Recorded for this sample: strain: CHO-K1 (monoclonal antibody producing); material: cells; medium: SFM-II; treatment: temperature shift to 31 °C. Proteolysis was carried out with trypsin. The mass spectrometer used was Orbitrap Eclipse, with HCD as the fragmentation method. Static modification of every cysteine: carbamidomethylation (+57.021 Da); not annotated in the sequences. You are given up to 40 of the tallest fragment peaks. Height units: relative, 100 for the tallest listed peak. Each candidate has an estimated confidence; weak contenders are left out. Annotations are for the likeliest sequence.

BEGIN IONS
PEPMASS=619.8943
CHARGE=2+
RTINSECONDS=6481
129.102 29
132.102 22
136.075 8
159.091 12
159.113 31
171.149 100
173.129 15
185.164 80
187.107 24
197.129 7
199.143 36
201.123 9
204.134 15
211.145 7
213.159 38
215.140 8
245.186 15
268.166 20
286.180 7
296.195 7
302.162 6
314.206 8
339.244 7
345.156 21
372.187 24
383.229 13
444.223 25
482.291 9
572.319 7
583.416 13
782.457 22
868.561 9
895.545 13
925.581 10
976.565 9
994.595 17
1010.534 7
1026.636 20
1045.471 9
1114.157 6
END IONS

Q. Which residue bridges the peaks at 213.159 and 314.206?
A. The distance between the peaks is 101.047, which fits the residue mass of threonine (T), 101.048.

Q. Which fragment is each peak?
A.
- 132.102: y1 +I
- 245.186: y2 +I
- 583.416: y5 +KPI
- 868.561: y7 +WV
- 925.581: y8 +G
- 1026.636: y9 +T
- 213.159: b2 +LV
- 314.206: b3 +T
- 994.595: b9
- 296.195: b3-H2O
- 185.164: a2
- 345.156: internal TGW
- 444.223: internal VTGW
- 159.091: imm. W

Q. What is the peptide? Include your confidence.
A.
1. LVTGWVKPIII - 0.99

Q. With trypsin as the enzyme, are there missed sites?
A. None present.